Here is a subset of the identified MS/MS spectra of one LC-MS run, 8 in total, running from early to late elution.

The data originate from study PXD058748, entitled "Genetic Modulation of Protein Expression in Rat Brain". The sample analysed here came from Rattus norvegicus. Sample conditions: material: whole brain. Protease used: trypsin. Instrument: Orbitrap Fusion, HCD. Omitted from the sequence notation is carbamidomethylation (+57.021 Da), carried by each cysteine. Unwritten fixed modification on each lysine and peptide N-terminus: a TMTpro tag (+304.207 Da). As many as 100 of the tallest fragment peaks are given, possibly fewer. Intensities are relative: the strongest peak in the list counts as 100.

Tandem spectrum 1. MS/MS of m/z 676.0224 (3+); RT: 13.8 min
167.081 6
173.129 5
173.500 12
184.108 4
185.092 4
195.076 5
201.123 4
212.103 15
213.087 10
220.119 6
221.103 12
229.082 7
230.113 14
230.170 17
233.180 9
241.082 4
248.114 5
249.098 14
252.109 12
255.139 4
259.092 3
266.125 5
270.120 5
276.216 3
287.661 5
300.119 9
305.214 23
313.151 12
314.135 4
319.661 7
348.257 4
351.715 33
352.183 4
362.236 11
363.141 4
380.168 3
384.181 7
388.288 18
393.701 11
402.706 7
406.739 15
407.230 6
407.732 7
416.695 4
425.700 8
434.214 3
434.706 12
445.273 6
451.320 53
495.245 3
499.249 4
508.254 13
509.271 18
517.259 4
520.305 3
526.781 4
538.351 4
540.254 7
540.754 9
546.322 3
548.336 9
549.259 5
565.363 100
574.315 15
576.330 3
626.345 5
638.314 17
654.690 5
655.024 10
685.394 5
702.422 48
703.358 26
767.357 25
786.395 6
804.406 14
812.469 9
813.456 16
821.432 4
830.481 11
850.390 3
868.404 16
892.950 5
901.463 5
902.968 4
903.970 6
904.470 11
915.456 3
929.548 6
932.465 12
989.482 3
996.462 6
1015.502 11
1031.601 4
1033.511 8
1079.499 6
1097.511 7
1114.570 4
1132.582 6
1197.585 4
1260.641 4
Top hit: GM[Oxidation]EETQTVQHNK (prob. 99%)
Interpreted peaks: y(2) = 565.36; y(1) = 451.32; y(3) = 702.42; y(3)^2 = 351.72; b(4)-CH4SO = 703.36; b(4) = 767.36; cleaved tag = 305.21; b(2) = 509.27; b(3) = 638.31; b(5) = 868.40; y(4)-NH3 = 813.46; b(3)-CH4SO = 574.32; b(5)-CH4SO = 804.41; b(6)-CH4SO = 932.47; b(1) = 362.24; y(4) = 830.48; precursor-CH4SO^3 13C = 655.02; y(2)-NH3 = 548.34; y(4)-H2O = 812.47; b(7)-CH4SO = 1033.51; b(7) = 1097.51; b(6) = 996.46; y(5) = 929.55; b(8)-CH4SO = 1132.58; b(2)-CH4SO = 445.27; b(7)-H2O = 1079.50; y(4)-NH3^2 = 407.23; y(3)-NH3 = 685.39; precursor-CH4SO^3 = 654.69; b(9)-CH4SO = 1260.64; internal QHN = 380.17; b(5)-H2O = 850.39

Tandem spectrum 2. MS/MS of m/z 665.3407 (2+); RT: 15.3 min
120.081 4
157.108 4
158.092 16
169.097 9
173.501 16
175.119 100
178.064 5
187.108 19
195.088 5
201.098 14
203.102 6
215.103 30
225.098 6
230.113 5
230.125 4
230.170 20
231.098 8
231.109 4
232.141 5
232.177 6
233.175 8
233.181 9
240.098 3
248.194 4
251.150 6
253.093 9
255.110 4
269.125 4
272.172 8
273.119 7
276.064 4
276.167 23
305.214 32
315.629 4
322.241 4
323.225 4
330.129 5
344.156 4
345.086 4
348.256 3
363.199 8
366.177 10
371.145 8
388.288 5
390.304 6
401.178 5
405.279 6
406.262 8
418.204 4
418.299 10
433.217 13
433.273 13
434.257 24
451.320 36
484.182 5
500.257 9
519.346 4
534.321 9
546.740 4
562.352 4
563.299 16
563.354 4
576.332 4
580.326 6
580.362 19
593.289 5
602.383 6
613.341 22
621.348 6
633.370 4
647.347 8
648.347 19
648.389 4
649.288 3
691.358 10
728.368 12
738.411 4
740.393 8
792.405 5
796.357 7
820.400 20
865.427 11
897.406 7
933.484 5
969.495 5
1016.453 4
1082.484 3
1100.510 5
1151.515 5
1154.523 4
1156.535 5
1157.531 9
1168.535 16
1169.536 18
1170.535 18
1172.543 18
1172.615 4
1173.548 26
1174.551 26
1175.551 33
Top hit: QTFGSSGADR (prob. 99%)
Interpreted peaks: y(1) = 175.12; cleaved tag = 305.21; y(1)-NH3 = 158.09; b(1) = 433.27; b(2) = 534.32; y(2)-NH3 = 273.12; y(9) = 897.41; y(8) = 796.36; a(1) = 405.28; b(7) = 969.50; y(4)-NH3 = 401.18; y(1)-H2O = 157.11; b(4) = 738.41; y(4) = 418.20; imm(F) = 120.08; y(3)-NH3 = 344.16; y(7) = 649.29

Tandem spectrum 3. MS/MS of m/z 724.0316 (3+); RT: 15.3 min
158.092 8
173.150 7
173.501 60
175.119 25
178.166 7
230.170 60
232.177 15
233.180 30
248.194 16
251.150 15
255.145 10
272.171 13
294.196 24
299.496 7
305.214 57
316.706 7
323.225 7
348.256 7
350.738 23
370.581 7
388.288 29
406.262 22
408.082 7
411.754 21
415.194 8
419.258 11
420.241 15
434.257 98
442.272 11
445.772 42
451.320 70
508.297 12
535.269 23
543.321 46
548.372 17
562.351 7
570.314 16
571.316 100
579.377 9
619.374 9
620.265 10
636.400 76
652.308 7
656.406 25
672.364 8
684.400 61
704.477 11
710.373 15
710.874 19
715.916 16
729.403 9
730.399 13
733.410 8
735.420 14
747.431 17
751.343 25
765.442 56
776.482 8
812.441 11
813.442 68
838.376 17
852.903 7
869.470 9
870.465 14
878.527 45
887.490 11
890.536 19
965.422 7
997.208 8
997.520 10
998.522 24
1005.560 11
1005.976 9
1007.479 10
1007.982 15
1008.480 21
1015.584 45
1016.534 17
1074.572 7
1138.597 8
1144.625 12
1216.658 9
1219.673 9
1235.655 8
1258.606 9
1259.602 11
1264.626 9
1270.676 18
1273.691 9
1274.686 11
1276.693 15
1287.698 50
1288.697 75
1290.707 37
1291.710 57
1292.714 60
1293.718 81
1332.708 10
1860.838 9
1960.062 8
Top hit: DDTDSPTEDGEKPR (prob. 90%)
Interpreted peaks: cleaved tag = 305.21; y(5)^2 = 445.77; b(4) = 751.34; y(1) = 175.12; b(2) = 535.27; y(5) = 890.54; y(10)^2 13C = 710.87; b(5) = 838.38; y(10)^2 = 710.37; b(1) = 420.24; y(2) = 272.17; y(3) = 704.48; y(6) = 1005.56; y(2)-NH3 = 255.15; y(9) = 1332.71; y(8) = 1235.66; y(1)-NH3 = 158.09
Another precursor seems to contribute: EHLEGQK (2+, m/z 724.92): y(1) = 451.32; b(2) = 571.32; y(2) = 579.38; y(3) = 636.40; b(3) = 684.40; y(4) = 765.44; b(4) = 813.44; b(5) = 870.47; y(5) = 878.53; b(6) = 998.52; y(6) = 1015.58

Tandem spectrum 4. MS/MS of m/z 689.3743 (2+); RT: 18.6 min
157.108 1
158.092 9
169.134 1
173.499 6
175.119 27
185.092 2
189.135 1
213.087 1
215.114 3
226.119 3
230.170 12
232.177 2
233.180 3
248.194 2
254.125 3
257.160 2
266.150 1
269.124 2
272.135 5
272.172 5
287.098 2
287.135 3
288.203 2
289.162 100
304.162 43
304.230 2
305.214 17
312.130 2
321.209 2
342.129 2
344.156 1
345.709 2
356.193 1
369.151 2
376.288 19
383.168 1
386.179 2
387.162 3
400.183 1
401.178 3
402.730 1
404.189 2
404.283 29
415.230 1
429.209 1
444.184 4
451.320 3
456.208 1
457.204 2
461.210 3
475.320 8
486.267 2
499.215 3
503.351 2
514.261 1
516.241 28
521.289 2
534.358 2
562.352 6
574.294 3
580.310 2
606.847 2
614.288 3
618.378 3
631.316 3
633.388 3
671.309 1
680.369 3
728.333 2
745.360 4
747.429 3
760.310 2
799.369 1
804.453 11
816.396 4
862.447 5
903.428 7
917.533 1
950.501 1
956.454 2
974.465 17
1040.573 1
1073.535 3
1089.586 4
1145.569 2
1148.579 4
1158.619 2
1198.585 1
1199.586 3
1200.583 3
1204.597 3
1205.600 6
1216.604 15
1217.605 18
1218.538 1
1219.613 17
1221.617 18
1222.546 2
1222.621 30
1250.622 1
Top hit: VASAGGGIGDGGR (prob. 99%)
Interpreted peaks: y(3) = 289.16; b(1) = 404.28; y(1) = 175.12; a(1) = 376.29; y(12) = 974.47; cleaved tag = 305.21; b(7) = 804.45; y(1)-NH3 = 158.09; b(2) = 475.32; y(11) = 903.43; b(3) = 562.35; y(3)-NH3 = 272.14; y(5)-NH3 = 444.18; b(10) = 1089.59; y(10) = 816.40; y(9) = 745.36; y(2)-NH3 = 215.11; b(4) = 633.39; precursor-H2O^2 = 680.37; y(5) = 461.21; y(4)-NH3 = 387.16; b(6) = 747.43; y(7) = 631.32; y(7)-NH3 = 614.29; y(6) = 574.29; internal ASAG = 287.14; y(4) = 404.19; y(9)-NH3 = 728.33; y(12)-H2O = 956.45; a(3) = 534.36; y(4)-H2O = 386.18; internal GDGG = 287.10; y(8)-NH3 = 671.31; y(1)-H2O = 157.11; b(8) = 917.53; y(10)-NH3 = 799.37

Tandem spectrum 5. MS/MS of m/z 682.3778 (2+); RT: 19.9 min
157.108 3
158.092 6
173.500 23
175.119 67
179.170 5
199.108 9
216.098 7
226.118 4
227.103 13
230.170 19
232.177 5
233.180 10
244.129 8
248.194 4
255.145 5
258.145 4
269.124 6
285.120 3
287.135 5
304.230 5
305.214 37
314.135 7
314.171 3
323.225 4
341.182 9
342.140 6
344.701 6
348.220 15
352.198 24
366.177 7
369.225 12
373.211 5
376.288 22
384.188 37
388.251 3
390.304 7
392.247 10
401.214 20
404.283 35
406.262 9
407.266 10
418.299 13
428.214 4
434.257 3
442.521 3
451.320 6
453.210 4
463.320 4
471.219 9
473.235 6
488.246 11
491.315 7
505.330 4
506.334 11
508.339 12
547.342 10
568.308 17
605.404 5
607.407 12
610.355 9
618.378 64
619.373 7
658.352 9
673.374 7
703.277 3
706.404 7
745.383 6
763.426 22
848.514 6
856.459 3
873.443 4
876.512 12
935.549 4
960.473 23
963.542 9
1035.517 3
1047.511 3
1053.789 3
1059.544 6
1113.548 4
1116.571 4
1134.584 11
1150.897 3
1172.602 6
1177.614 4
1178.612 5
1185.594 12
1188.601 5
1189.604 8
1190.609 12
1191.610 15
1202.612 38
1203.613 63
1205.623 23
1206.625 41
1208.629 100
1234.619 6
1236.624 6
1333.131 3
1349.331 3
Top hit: VSQSGLSPER (prob. 99%)
Interpreted peaks: y(1) = 175.12; cleaved tag = 305.21; y(3)-NH3 = 384.19; b(1) = 404.28; y(9) = 960.47; b(5) = 763.43; a(1) = 376.29; y(3) = 401.21; b(6) = 876.51; y(4) = 488.25; y(6) = 658.35; b(7) = 963.54; y(4)-NH3 = 471.22; b(3) = 619.37; precursor-H2O^2 = 673.37; b(2) = 491.32; b(4) = 706.40; internal SPE = 314.14; a(6) = 848.51; y(7) = 745.38; y(1)-NH3 = 158.09; b(9)-NH3 = 1172.60; y(2)-NH3 = 287.14; a(7) = 935.55; internal SGL = 258.15; a(2) = 463.32; y(8) = 873.44; y(1)-H2O = 157.11

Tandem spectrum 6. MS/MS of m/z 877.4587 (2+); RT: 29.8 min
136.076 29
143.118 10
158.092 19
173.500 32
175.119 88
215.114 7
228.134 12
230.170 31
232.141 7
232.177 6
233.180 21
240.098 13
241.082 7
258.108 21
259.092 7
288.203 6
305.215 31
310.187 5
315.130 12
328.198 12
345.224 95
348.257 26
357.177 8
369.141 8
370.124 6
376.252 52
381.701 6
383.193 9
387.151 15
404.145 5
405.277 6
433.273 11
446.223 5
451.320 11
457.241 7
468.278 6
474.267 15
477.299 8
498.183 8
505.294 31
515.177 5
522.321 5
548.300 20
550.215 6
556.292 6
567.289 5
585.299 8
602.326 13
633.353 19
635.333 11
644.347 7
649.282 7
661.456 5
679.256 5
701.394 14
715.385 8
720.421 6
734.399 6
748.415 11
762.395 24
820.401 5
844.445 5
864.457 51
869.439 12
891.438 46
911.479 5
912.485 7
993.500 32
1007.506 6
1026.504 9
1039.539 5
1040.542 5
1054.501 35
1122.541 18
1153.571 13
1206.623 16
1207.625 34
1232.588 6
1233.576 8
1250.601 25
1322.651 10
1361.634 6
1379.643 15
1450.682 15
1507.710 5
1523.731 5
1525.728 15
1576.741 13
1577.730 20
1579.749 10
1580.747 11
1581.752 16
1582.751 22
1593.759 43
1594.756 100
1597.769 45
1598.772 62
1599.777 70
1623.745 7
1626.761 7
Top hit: QDSLYQAGAANVGR (prob. 90%)
Interpreted peaks: y(1) = 175.12; cleaved tag = 305.22; imm(Y) = 136.08; b(2) = 548.30; y(1)-NH3 = 158.09; y(12) = 1206.62; b(3) = 635.33; b(4) = 748.42; b(1) = 433.27; y(8) = 715.39; y(7) = 644.35; y(2) = 232.14; y(2)-NH3 = 215.11; a(4) = 720.42; a(1) = 405.28; b(6) 13C = 1040.54; b(6) = 1039.54; b(5) = 911.48
Another precursor seems to contribute: AEQEEYVQEGIR (2+, m/z 877.95): y(2) = 288.20; y(3) = 345.22; y(4) = 474.27; b(2) = 505.29; y(5) = 602.33; b(3) = 633.35; y(6) = 701.39; b(4) = 762.40; y(7) = 864.46; b(5) = 891.44; y(8) = 993.50; b(6) = 1054.50; y(9) = 1122.54; b(7) = 1153.57; y(10) = 1250.60; y(11) = 1379.64

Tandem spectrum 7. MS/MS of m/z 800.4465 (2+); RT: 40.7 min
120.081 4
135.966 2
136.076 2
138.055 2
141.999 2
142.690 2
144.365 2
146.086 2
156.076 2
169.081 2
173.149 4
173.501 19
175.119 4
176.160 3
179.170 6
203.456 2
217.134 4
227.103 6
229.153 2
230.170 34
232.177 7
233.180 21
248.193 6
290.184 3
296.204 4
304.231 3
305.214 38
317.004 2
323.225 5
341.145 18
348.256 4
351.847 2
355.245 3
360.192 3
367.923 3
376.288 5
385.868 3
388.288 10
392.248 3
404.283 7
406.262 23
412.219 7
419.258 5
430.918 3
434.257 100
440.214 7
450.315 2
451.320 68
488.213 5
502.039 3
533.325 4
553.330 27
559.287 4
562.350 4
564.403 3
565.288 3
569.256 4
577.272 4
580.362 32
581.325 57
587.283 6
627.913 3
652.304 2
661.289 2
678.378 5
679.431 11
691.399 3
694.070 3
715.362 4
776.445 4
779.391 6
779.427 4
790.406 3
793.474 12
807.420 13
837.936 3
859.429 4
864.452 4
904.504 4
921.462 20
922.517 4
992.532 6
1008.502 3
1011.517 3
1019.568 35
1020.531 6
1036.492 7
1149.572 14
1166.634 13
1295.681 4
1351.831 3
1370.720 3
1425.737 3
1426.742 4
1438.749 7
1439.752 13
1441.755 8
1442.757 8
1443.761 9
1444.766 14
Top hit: EFPENVEK (prob. 99%)
Interpreted peaks: b(1) = 434.26; y(1) = 451.32; b(2) = 581.33; cleaved tag = 305.21; y(6) = 1019.57; y(2) = 580.36; a(2) = 553.33; a(1) = 406.26; b(5) = 921.46; internal PEN = 341.15; b(7) = 1149.57; y(7) = 1166.63; b(4) = 807.42; y(4) = 793.47; y(3) = 679.43; internal PENV = 440.21; b(6) = 1020.53; a(6) = 992.53; internal PE = 227.10; b(3) = 678.38; internal FPEN = 488.21; internal PENVE = 569.26; a(4) = 779.43; imm(F) = 120.08; y(2)-H2O = 562.35; y(4)-NH3 = 776.45; y(5) = 922.52; y(5)-H2O = 904.50

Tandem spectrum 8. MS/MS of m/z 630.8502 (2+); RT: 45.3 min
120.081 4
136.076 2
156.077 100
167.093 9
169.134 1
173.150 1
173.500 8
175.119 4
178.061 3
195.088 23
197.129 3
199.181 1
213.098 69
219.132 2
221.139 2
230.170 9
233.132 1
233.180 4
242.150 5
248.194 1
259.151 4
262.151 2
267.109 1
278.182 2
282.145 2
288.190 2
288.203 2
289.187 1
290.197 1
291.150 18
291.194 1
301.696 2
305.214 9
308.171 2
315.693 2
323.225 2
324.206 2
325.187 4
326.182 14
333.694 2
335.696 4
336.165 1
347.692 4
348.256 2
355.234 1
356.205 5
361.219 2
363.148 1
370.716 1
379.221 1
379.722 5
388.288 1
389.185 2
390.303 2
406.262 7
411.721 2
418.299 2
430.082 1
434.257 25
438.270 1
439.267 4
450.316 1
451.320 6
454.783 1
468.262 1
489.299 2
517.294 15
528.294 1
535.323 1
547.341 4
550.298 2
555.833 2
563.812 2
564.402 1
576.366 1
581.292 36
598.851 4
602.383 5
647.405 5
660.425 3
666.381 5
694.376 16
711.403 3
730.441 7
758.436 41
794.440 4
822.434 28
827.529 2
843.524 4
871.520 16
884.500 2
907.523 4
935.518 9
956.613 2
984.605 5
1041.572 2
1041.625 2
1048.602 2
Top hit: EM[Oxidation]LQLLGH (prob. 99%)
Interpreted peaks: y(1) = 156.08; y(2) = 213.10; b(4)-CH4SO = 758.44; b(2) = 581.29; b(4) = 822.43; b(1) = 434.26; y(2)-H2O = 195.09; b(3) = 694.38; b(5)-CH4SO = 871.52; b(2)-CH4SO = 517.29; y(3) = 326.18; cleaved tag = 305.21; b(5) = 935.52; a(1) = 406.26; internal LQ = 242.15; b(6)-CH4SO = 984.61; a(3) = 666.38; y(4) = 439.27; precursor-CH4SO^2 = 598.85; a(4) = 794.44; a(5) = 907.52; internal M[Oxidation]LQ = 389.19; b(6) = 1048.60; b(7)-CH4SO = 1041.63; y(3)-H2O = 308.17; y(5)-NH3 = 550.30; internal LQL = 355.23